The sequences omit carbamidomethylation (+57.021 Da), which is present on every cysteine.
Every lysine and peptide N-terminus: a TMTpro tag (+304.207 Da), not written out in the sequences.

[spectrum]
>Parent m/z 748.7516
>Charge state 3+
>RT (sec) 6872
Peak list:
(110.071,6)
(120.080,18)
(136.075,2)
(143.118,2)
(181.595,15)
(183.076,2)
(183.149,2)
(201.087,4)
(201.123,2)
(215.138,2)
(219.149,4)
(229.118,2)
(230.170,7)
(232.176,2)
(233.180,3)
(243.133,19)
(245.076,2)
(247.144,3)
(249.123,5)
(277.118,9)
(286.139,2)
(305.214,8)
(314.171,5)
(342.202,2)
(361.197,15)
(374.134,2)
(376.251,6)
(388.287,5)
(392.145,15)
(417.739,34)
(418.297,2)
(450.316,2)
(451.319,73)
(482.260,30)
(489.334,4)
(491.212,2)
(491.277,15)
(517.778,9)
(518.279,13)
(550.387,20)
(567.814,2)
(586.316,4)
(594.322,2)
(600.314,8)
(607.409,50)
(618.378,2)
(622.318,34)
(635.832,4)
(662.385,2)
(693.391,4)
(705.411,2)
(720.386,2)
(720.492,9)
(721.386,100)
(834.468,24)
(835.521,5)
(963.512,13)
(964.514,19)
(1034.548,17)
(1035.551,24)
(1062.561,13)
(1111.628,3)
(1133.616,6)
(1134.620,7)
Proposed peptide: ADMVIEAVFEDLGVK
ID confidence: 99%
Source protein: Trifunctional enzyme subunit alpha, mitochondrial (Hadha, Q8BMS1)
Organism: Mus musculus
Precursor neutral mass: 2243.233 Da
Order not fixed by the main ion series: F9-E10
Assigned peaks: F immonium (120.080), internal EA-H2O (183.076), internal EA (201.087), internal DL-CO (201.123), internal IE-CO (215.138), internal VF-CO (219.149), internal DL (229.118), internal IE (243.133), internal ED (245.076), internal VF (247.144), internal FE-CO (249.123), internal FE (277.118), internal DLG (286.139), whole tag (305.214), internal IEA (314.171), internal VIE (342.202), internal FED-H2O (374.134), b(1) (376.251), internal FED (392.145), y(1) (451.319), internal VFED (491.212), b(2) (491.277), y(2) (550.387), a(3) (594.322), y(3) (607.409), b(3) (622.318), a(4) (693.391), y(4) (720.492), b(4) (721.386), b(5) (834.468), y(5) (835.521), b(6) (963.512), b(7) (1034.548), y(7) (1111.628), b(8) (1133.616), b(8) iso1 (1134.620)

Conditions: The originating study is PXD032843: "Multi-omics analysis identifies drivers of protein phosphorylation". Sample origin: Mus musculus. Experimental condition: strain: Collaborative Cross strains (mixed in multiplex); material: heart; treatment: fasted 6 hours; extract: Fe-NTA phosphopeptide enrichment; multiplexed samples: male and female mice of 58 Collaborative Cross strains plus pooled reference. Proteolysis was carried out with trypsin. Fragmentation | HCD.